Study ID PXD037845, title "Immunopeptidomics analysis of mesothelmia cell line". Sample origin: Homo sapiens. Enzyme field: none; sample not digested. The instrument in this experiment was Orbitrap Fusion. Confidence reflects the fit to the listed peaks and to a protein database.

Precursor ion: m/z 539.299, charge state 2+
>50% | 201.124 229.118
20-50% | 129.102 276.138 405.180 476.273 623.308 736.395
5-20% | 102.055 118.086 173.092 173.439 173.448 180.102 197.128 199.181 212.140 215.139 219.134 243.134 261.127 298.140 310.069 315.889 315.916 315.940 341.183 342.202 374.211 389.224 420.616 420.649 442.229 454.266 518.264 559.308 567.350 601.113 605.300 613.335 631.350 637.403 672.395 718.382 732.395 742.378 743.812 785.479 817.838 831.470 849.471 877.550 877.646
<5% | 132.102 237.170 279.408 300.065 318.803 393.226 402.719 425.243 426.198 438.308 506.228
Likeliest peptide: VEIIM[Oxidation]KETV 99%
Calculated monoisotopic mass: 1076.5787 Da
Share of listed intensity explained: 61%
Bond coverage: 6 of 8
Protein: GDH/6PGL endoplasmic bifunctional protein (H6PD, O95479)
Fragment ions:
102.055: E immonium
118.086: y1
201.124: a2
215.139: internal EI-CO
219.134: y2
229.118: b2
243.134: internal EI
261.127: internal IM[Oxidation]
276.138: internal M[Oxidation]K
342.202: b3
374.211: internal IIM[Oxidation]
389.224: internal IM[Oxidation]K
405.180: internal M[Oxidation]KE
425.243: y7^2
476.273: y4
506.228: internal M[Oxidation]KET
518.264: internal IM[Oxidation]KE
559.308: y5-CH4SO
605.300: y5-H2O
623.308: y5
672.395: y6-CH4SO
718.382: y6-H2O
736.395: y6
785.479: y7-CH4SO
831.470: y7-H2O
849.471: y7